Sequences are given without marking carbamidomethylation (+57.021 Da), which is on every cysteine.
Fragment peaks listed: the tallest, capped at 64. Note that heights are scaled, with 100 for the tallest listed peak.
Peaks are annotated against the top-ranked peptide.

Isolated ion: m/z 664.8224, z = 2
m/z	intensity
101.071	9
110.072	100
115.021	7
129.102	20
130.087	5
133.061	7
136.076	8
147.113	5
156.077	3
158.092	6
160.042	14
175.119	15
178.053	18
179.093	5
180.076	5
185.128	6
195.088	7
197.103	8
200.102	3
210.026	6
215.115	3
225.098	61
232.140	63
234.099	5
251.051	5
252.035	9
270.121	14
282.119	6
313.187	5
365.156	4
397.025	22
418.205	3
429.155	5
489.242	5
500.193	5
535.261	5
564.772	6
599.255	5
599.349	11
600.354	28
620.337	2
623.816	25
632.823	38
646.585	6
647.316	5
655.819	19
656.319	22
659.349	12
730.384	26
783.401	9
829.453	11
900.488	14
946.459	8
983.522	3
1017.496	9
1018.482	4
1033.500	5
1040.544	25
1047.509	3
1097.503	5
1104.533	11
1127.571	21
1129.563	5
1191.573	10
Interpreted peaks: 175.119 -> y1, 232.140 -> y2, 418.205 -> y4, 489.242 -> y5, 659.349 -> y7, 730.384 -> y8, 829.453 -> y9, 900.488 -> y10, 1104.533 -> y12, 1191.573 -> y13, 225.098 -> b2, 282.119 -> b3, 429.155 -> b4, 500.193 -> b5, 599.255 -> b6, 1097.503 -> b12, 158.092 -> y1-NH3, 215.115 -> y2-NH3, 983.522 -> y11-CH4SO, 1040.544 -> y12-CH4SO, 1127.571 -> y13-CH4SO, 365.156 -> b4-CH4SO, 535.261 -> b6-CH4SO, 1033.500 -> b12-CH4SO, 197.103 -> a2, 632.823 -> parent-CH4SO 2+, 655.819 -> parent-H2O 2+, 185.128 -> int LA, 313.187 -> int AGLA, 110.072 -> immonium H, 656.319 -> parent-H2O 2+ M+1
Best candidate: HSGM[Oxidation]AVAGLAADGR
Estimated confidence: 99%
Also possible: -
Elemental formula: C53H89N19O19S | Monoisotopic mass: 1327.6303 Da | Precursor error: -0.0 ppm | Share of listed intensity explained: 64% | Backbone bonds with an ion: 11 of 13 | Neutral mass: 1327.630 Da

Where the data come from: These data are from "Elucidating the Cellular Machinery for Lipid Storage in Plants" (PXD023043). Organism: Nicotiana benthamiana. The sample: material: leaf GFP affinity capture eluate; extract: GFP-Trap pull-down, in-gel trypsin digest. Cleavage enzyme: trypsin. Analysis was carried out on Q Exactive.